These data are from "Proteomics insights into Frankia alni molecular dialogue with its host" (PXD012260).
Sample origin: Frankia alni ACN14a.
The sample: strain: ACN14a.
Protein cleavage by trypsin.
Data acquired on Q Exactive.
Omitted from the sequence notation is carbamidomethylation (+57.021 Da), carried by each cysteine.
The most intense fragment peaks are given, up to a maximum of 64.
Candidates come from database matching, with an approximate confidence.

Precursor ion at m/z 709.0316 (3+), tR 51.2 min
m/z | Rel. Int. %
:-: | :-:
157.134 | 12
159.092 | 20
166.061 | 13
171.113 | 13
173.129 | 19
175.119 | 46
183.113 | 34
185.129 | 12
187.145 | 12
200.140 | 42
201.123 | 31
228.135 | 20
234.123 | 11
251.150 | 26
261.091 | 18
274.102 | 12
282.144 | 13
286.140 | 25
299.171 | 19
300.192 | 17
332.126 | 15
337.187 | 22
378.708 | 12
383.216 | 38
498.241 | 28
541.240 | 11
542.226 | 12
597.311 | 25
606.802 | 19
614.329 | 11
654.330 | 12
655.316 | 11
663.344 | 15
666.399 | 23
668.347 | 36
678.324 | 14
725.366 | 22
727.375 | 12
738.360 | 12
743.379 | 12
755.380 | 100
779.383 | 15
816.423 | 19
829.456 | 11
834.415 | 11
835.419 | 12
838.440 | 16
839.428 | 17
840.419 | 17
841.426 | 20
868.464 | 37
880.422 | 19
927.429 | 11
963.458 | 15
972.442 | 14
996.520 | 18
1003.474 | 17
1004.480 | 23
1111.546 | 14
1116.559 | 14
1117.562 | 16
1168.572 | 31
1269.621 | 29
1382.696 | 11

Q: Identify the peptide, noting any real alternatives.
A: QVAMELALTGDQLSAVDAHR
Match probability: 99%

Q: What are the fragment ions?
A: 175.12 is y1; 383.22 is y3; 498.24 is y4; 597.31 is y5; 668.35 is y6; 755.38 is y7; 868.46 is y8; 996.52 is y9; 1111.55 is y10; 1168.57 is y11; 1269.62 is y12; 1382.70 is y13; 727.38 is y14++; 228.14 is b2; 299.17 is b3; 743.38 is b7; 738.36 is y7-NH3; 282.14 is b3-NH3; 541.24 is b5-H2O; 542.23 is b5-NH3; 654.33 is b6-H2O; 655.32 is b6-NH3; 725.37 is b7-H2O; 839.43 is b8-NH3; 200.14 is a2; 157.13 is internal LA-CO; 171.11 is internal VA; 173.13 is internal LS-CO; 183.11 is internal LS-H2O; 185.13 is internal LA; 201.12 is internal LS; 261.09 is internal ME; 274.10 is internal TGD; 286.14 is internal AVD; 332.13 is internal AME

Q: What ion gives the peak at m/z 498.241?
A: That peak, m/z 498.241, is y4: the last 4 residues (DAHR), charge 1+.

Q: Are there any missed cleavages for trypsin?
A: None were missed.